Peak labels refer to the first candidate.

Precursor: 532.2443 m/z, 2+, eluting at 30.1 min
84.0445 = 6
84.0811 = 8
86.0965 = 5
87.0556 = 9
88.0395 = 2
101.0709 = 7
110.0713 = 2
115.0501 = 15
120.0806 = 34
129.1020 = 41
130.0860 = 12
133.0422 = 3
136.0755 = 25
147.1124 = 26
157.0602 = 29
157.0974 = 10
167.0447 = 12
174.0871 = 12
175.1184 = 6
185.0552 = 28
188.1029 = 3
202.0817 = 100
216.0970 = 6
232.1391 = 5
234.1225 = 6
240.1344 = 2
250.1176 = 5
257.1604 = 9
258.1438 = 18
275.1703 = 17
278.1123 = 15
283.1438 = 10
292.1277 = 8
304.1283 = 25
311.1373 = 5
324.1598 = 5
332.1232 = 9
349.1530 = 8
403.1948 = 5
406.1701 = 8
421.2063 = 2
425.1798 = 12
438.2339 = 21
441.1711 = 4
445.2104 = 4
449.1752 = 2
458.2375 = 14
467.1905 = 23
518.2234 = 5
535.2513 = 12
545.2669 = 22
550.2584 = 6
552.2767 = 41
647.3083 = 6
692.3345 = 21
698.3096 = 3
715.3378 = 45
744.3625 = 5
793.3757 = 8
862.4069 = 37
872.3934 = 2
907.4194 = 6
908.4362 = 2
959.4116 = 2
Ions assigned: 147.11 -> y1 +K; 275.17 -> y2 +Q; 438.23 -> y3 +Y; 552.28 -> y4 +N; 715.34 -> y5 +Y; 862.41 -> y6 +F; 202.08 -> b2 +SN; 349.15 -> b3 +F; 129.10 -> y1-H2O; 130.09 -> y1-NH3; 257.16 -> y2-H2O; 258.14 -> y2-NH3; 421.21 -> y3-NH3; 535.25 -> y4-NH3; 698.31 -> y5-NH3; 185.06 -> b2-NH3; 332.12 -> b3-NH3; 174.09 -> a2; 250.12 -> internal YN-CO; 278.11 -> internal YN; 283.14 -> internal FY-CO; 292.13 -> internal YQ; 311.14 -> internal FY; 406.17 -> internal NYQ; 425.18 -> internal NFY; 84.04 -> imm Q-NH3; 84.08 -> imm K-NH3; 87.06 -> imm N; 101.07 -> imm Q; 120.08 -> imm F; 136.08 -> imm Y
Shortlist:
1) SNFYNYQK [firm]
Mods: none
Elemental formula: C49H66N12O15
Error: -2.8 ppm
Share of listed intensity explained: 69%
Bonds covered: 6 of 7
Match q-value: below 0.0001
Order not shown by the fragments: S1-N2

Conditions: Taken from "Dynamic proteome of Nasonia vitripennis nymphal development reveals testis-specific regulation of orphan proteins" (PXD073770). The sample derives from Nasonia vitripennis. Digestion enzyme: trypsin. Mass spectrometer: Q Exactive HF.